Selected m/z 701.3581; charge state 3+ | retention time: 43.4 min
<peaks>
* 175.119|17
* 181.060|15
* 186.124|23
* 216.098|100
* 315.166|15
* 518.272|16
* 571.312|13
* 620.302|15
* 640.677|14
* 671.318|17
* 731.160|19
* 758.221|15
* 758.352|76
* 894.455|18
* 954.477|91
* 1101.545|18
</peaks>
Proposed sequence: SQVTLTK[GG]EFPVSSGSQHR
Certainty: 0.90
Modifications: a diglycine remnant of ubiquitin on K7
Molecular formula: C89H144N28O31
Calculated monoisotopic mass: 2101.0552 Da
Precursor mass error: -1.3 ppm
Intensity explained: 76%
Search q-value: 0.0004
From protein: Protein SON (Son, Q9QX47)
Residues: 2185-2202
Precursor neutral mass: 2101.052 Da
Residues whose order the peaks leave open: S1-Q2, T4-E8, P10-V11, S13-H17
Fragment annotation: 175.119 y1; 216.098 b2; 315.166 b3; 620.302 int. TK[GG]EF; 671.318 y6; 758.352 y7; 894.455 y15^2; 954.477 y9; 1101.545 y10

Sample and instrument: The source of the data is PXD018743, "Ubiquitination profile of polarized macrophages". The sample material stems from Mus musculus. The sample: material: macrophages; treatment: interleukin-4; extract: K-ε-GG ubiquitin remnant peptide enrichment. Protein digestion was performed with trypsin. Setup: Q Exactive, HCD.